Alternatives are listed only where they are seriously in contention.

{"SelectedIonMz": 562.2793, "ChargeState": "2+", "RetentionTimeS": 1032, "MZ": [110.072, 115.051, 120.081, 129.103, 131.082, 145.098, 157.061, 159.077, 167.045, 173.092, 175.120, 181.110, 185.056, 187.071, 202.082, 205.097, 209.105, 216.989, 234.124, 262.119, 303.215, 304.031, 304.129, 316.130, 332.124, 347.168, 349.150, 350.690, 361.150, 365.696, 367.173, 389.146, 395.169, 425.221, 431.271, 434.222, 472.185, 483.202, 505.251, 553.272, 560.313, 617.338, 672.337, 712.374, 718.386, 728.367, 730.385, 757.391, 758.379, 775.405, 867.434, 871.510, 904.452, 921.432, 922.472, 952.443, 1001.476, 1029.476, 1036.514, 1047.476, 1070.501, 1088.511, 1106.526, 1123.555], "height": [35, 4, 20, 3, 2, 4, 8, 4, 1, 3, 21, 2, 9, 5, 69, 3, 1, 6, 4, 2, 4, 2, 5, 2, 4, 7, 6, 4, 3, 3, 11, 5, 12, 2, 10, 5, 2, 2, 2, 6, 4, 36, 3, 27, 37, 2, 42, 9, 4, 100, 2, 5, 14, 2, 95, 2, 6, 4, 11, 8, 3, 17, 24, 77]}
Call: SNFGTGEQKR - 99%
Calculated mass: 1122.5418 Da
Intensity explained: 67%
Organism: Homo sapiens
Observed mass: 1122.544 Da
Residues whose order the peaks leave open: none
Assigned peaks:
- F immonium, 120.08
- GT-CO internal, 131.08
- GT internal, 159.08
- y1, 175.12
- b2-NH3, 185.06
- GE internal, 187.07
- b2, 202.08
- FG internal, 205.10
- NF-CO internal, 234.12
- NF internal, 262.12
- y2, 303.22
- b3-NH3, 332.12
- b3, 349.15
- y6-H2O^2, 350.69
- b4-NH3, 389.15
- y3, 431.27
- precursor-H2O^2, 553.27
- y4, 560.31
- y5, 617.34
- y6, 718.39
- y7-H2O, 757.39
- y7-NH3, 758.38
- y7, 775.41
- y8-H2O, 904.45
- y8, 922.47
- y9, 1036.51
- precursor, 1123.56

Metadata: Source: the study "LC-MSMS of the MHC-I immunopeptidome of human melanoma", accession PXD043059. The sample was prepared from Homo sapiens. The peptides were not produced by a protease digestion step. Acquisition was done on orbitrap.